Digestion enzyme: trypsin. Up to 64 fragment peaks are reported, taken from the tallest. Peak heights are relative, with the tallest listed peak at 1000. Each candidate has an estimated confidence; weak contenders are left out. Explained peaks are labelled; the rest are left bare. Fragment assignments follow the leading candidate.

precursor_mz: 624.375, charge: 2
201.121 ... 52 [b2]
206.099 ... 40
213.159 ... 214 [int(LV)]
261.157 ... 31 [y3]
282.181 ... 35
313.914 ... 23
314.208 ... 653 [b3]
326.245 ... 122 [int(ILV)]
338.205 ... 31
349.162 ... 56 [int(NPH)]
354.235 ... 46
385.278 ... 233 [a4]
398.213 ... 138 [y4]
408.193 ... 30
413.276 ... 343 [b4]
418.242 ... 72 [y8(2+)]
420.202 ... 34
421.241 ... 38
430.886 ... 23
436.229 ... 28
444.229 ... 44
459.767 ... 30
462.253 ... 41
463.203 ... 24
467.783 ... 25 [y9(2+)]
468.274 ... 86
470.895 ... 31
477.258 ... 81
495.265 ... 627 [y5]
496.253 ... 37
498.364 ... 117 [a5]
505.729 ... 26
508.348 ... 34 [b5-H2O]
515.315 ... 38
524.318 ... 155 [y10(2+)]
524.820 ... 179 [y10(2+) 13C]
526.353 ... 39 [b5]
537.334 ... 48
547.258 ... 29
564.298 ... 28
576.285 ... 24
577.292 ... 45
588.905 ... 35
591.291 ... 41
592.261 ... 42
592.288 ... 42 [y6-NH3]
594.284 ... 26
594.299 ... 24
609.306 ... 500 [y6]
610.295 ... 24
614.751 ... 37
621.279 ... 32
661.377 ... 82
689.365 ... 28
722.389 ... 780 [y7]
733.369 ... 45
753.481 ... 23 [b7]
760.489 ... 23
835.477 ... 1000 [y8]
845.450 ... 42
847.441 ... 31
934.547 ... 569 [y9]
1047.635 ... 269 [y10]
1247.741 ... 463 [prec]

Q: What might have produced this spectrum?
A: SILVIINPHGGK
Est. probability: 99%

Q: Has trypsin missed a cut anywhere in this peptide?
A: None.

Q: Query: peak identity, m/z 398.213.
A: For m/z 398.213, the assignment is y4: the last 4 residues (HGGK), charge 1+.

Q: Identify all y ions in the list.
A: y3, y4, y5, y6, y7, y8, y9 and y10.

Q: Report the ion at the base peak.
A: m/z 835.477, ion y8, the last 8 residues (IINPHGGK), charge 1+.